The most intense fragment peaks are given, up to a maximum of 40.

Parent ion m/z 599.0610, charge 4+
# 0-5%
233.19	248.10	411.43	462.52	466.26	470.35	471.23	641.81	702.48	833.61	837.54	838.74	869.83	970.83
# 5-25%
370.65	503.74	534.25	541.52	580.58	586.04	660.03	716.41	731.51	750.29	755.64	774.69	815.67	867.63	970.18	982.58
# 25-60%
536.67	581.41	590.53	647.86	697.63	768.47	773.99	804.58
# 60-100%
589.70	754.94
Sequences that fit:
1. EANK(+8)DGYVDVVQLEYNLLHR(+10) (prob. 0.90)
Modified residues: a heavy SILAC label on K4 and a heavy SILAC label on R20
Molecular formula: C93[13C]12H163N23[15N]6O34
Backbone bonds with an ion: 5 of 19
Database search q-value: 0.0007
Source protein: Aldo/keto reductase family protein (NWMN_0572, A0A0H3KB88)
Taxon: Staphylococcus aureus
Neutral mass: 2392.215 Da
Explained peaks: y12++ = 754.94 | y10++ = 647.86 | b7-H2O+ = 768.47 | y13++ = 804.58 | y11++ = 697.63 | y13+++ = 536.67 | b10-H2O++ = 541.52 | b9-H2O+ = 982.58 | y8++ = 534.25 | y12+++ = 503.74

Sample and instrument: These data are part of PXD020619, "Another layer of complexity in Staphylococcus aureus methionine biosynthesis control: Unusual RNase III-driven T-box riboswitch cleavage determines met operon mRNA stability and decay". Source species: Staphylococcus aureus subsp. aureus str. Newman. The sample: strain: Newman; material: cells; medium: chemically defined medium without methionine; treatment: methionine addition after methionine deprivation; dose: 10 mM methionine. Proteolysis was carried out with trypsin. Fragment m/z values are accurate only to about 0.5.